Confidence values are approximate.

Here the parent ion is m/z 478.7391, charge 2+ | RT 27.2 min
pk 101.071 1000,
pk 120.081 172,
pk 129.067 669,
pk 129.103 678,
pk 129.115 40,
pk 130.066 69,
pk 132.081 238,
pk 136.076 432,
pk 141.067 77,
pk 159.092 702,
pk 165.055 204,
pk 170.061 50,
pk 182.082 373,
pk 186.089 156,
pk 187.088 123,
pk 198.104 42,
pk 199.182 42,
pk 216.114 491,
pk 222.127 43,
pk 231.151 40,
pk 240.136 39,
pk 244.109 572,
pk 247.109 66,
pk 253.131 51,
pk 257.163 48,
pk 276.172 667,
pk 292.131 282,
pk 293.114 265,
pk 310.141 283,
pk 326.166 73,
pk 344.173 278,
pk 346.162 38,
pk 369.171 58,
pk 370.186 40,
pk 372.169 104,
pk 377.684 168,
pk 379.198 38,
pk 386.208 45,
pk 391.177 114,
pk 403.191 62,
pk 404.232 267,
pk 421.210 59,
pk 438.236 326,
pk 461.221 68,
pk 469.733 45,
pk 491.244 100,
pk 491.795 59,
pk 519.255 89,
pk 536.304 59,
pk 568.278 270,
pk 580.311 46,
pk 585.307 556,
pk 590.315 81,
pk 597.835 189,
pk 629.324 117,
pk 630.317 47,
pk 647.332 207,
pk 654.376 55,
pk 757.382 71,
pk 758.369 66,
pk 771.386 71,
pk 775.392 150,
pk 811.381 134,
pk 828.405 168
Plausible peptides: {"GAGWFKQY": "very high, 99%"}
Mods: none | Formula: C47H61N11O11 | Explained intensity: 77% | From protein: NADH-quinone oxidoreductase subunit F (SAMN02745219_02957, A0A1M6KRM0) | Peptide ends: one end was not made by the enzyme | Order not fixed by the main ion series: G1-A2
Explained peaks: y1 +Y (182.08), y2 +Q (310.14), y3 +K (438.24), y4 +F (585.31), y5 +W (771.39), y6 +G (828.41), b2 +GA (129.07), b3 +G (186.09), b4 +W (372.17), b6 +FK (647.33), b7 +Q (775.39), y2-H2O (292.13), y2-NH3 (293.11), y3-NH3 (421.21), y4-NH3 (568.28), y5-NH3++ (377.68), y6-NH3 (811.38), b6-H2O (629.32), b7-H2O (757.38), b7-NH3 (758.37), b7-H2O++ (379.20), a2 (101.07), a4 (344.17), precursor-H2O++ (469.73), GW-CO internal (216.11), GW internal (244.11), KQ internal (257.16), FK internal (276.17), GWF internal (391.18), FKQ internal (404.23), WFKQ internal (590.32), imm(F) (120.08), imm(Y) (136.08), imm(W) (159.09)

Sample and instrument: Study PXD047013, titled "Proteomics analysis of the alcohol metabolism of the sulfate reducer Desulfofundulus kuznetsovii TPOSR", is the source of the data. Biological source: Desulfofundulus sp. TPOSR. The sample: strain: TPOSR (DSM 110707); genome: GCF_011393055.1; material: cells; treatment: methanol (20 mM) as electron donor; time: mid-exponential phase. Enzyme: trypsin. The fragmentation method was HCD, and the measurements were made on Orbitrap Exploris 480.